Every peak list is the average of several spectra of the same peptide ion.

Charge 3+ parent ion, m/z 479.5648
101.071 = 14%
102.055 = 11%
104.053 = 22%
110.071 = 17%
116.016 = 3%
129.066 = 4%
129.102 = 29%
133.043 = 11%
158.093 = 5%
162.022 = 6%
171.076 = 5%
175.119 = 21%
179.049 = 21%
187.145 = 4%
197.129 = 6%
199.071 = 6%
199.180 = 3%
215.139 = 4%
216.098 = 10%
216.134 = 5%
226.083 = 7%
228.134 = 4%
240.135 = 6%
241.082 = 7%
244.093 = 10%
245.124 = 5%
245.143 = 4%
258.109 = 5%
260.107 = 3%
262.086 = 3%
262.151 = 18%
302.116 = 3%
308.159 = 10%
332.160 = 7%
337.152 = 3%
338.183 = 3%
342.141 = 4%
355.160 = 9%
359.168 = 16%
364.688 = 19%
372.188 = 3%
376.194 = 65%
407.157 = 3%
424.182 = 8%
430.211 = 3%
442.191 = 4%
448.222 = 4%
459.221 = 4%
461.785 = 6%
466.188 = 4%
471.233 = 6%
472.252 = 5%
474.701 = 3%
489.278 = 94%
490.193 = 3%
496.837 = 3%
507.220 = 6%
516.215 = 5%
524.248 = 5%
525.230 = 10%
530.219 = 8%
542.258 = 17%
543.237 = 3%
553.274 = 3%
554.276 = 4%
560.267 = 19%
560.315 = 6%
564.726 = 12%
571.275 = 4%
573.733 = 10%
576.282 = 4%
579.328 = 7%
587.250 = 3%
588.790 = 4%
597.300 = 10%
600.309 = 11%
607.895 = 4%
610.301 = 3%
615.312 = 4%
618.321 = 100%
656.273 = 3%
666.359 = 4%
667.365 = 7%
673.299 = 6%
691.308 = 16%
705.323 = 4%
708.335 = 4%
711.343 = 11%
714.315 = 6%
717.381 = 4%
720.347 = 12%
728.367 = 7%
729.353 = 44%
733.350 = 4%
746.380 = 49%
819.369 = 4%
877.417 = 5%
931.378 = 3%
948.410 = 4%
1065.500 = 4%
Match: NEKSTMQELNSR (almost certain, 99%)
Modified residues: none
Formula: C56H97N19O23S
Calculated monoisotopic mass: 1435.6725 Da
Explained intensity: 66%
Protein match: Keratin, type I cytoskeletal 9 (KRT9, P35527)
Protein positions: 152-163
Organism: Homo sapiens
Order not fixed by the main ion series: N1-E2
Fragment annotation: 618.321 y5; 489.278 y4; 376.194 y3; 746.380 y6; 729.353 y6-NH3; 104.053 imm. M; 175.119 y1; 364.688 y6-H2O++; 560.267 b5; 262.151 y2; 542.258 b5-H2O; 691.308 b6; 359.168 y3-NH3; 101.071 imm. Q; 600.309 y5-H2O; 102.055 imm. E; 216.098 a2; 244.093 b2; 597.300 y10++; 355.160 b3-NH3; 226.083 b2-H2O; 728.367 y6-H2O; 673.299 b6-H2O; 245.124 y2-NH3; 524.248 y9-H2O++; 216.134 int(KS); 472.252 y4-NH3; 258.109 int(QE); 877.417 y7; 158.093 y1-NH3; 948.410 b8; 448.222 int(KSTM); 228.134 int(LN); 442.191 b4-NH3; 1065.500 y9; 459.221 b4; 588.790 y10-NH3++; 245.143 y4++; 819.369 b7; 931.378 b8-NH3; 490.193 int(TMQE); 430.211 y7-H2O++; 543.237 b5-NH3; 260.107 int(MQ); 372.188 b3; 337.152 b6-H2O++

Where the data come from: Material from Homo sapiens was analysed. Precursors were fragmented using HCD.